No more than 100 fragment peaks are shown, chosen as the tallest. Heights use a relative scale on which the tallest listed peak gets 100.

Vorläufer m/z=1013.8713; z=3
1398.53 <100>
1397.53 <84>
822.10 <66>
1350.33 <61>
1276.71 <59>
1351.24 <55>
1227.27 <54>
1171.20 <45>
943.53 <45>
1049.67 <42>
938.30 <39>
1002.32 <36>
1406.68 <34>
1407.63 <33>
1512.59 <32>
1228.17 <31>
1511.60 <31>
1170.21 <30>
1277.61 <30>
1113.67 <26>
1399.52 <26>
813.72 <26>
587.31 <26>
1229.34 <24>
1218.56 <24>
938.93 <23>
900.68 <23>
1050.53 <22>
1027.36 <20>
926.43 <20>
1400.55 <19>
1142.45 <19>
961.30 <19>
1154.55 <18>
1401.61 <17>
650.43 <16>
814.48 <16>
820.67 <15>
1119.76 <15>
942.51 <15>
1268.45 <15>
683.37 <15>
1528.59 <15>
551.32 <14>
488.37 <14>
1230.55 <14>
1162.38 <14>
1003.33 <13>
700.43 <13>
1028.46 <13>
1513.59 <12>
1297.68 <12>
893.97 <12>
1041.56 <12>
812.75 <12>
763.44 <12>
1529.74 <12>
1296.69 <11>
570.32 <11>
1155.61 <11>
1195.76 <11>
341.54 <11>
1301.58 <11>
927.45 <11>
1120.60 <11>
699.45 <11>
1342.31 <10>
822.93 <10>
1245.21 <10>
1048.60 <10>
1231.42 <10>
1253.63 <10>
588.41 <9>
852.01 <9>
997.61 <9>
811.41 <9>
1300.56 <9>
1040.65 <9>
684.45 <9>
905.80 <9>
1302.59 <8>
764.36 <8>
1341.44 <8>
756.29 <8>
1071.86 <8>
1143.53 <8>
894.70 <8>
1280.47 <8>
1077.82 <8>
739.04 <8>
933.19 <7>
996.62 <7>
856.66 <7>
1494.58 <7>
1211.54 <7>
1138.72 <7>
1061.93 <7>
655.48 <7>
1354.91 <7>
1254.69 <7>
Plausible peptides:
1) NILFVINKPDVFKNPASDTYIVFGEAK, 90%
PTMs: none; Theoretical neutral mass: 3038.6117 Da; Mass error: -6.5 ppm; Share of listed intensity explained: 52%; Cleavages seen: 20 of 26; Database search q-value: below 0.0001; Residues whose order the peaks leave open: N1-I2, P9-D10, F23-K27
Interpreted peaks: y5 551.32 | y7 +IV 763.44 | y8 +Y 926.43 | y9 +T 1027.36 | y10 +D 1142.45 | y12 +AS 1300.56 | y13 +P 1397.53 | y13++ 699.45 | y14 +N 1511.60 | y15++ +K 820.67 | y16++ +F 893.97 | y17++ +V 943.53 | y19++ +PD 1049.67 | y20++ +K 1113.67 | y21++ +N 1170.21 | y22++ +I 1227.27 | y23++ +V 1276.71 | y24++ +F 1350.33 | y24+++ 900.68 | y25++ +L 1406.68 | y25+++ 938.30 | b5 587.31 | b6 +I 700.43 | b8 +NK 942.51 | b10 +PD 1154.55 | b11 +V 1253.63 | b13 +FK 1528.59 | b14++ +N 822.10 | b16++ +PA 905.80 | b21++ 1195.76 | b22++ +V 1245.21 | y11-H2O 1211.54 | y14-NH3 1494.58 | b6-NH3 683.37 | b19-H2O++ 1048.60 | b5 M+1 588.41 | b6-NH3 M+1 684.45 | y8 M+1 927.45 | y9 M+1 1028.46 | y10 M+1 1143.53 | b10 M+1 1155.61 | b11 M+1 1254.69 | y14 M+1 1512.59 | b13 M+1 1529.74

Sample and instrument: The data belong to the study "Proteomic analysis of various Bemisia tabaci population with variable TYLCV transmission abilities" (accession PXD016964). Species sampled: Bemisia tabaci. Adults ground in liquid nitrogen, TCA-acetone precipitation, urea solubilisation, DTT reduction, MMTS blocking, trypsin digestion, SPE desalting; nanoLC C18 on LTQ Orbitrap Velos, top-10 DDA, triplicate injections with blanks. The protein sample was treated with trypsin for digestion. Run on LTQ Orbitrap Velos. Fragment m/z values are accurate only to about 0.5.